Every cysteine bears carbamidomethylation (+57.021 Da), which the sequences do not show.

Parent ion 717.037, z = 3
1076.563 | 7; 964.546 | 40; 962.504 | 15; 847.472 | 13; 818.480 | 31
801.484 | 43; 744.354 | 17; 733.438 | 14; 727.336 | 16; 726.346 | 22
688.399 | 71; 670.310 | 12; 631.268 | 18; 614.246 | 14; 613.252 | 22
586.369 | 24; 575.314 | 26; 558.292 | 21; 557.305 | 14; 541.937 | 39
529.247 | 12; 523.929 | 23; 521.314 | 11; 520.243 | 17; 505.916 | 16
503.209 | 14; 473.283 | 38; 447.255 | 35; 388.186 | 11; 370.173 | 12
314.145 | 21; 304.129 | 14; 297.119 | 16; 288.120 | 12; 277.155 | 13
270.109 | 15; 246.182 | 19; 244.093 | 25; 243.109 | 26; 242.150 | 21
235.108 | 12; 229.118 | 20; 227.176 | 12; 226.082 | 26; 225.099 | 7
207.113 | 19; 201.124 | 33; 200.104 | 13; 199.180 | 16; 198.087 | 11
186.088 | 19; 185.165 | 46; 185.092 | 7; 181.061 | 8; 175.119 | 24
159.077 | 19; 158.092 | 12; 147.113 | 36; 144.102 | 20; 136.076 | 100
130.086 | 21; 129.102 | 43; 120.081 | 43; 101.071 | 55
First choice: TGTQDQIQNAQYLLQNSVK - 99%
PTMs: none
Chemical formula: C91H149N27O33
Calculated monoisotopic mass: 2148.0811 Da
Protein match: Heterogeneous nuclear ribonucleoprotein K (HNRNPK, P61978)
Organism: Homo sapiens
Observed mass: 2148.089 Da
Peak identities:
| m/z | ion |
|---|---|
| 101.071 | imm(Q) |
| 129.102 | y1-H2O |
| 130.086 | y1-NH3 |
| 136.076 | imm(Y) |
| 147.113 | y1 |
| 158.092 | internal NA-CO |
| 159.077 | b2 |
| 186.088 | internal NA |
| 199.180 | internal LL-CO |
| 200.104 | internal AQ |
| 227.176 | internal LL |
| 242.150 | internal QI |
| 243.109 | internal QN |
| 244.093 | internal QD |
| 246.182 | y2 |
| 277.155 | internal YL |
| 314.145 | internal QNA |
| 370.173 | b4-H2O |
| 388.186 | b4 |
| 447.255 | y4 |
| 503.209 | b5 |
| 557.305 | y5-H2O |
| 558.292 | y5-NH3 |
| 575.314 | y5 |
| 613.252 | b6-H2O |
| 614.246 | b6-NH3 |
| 631.268 | b6 |
| 688.399 | y6 |
| 726.346 | b7-H2O |
| 744.354 | b7 |
| 801.484 | y7 |
| 964.546 | y8 |

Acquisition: Biological source: Homo sapiens. Fragmentation by HCD.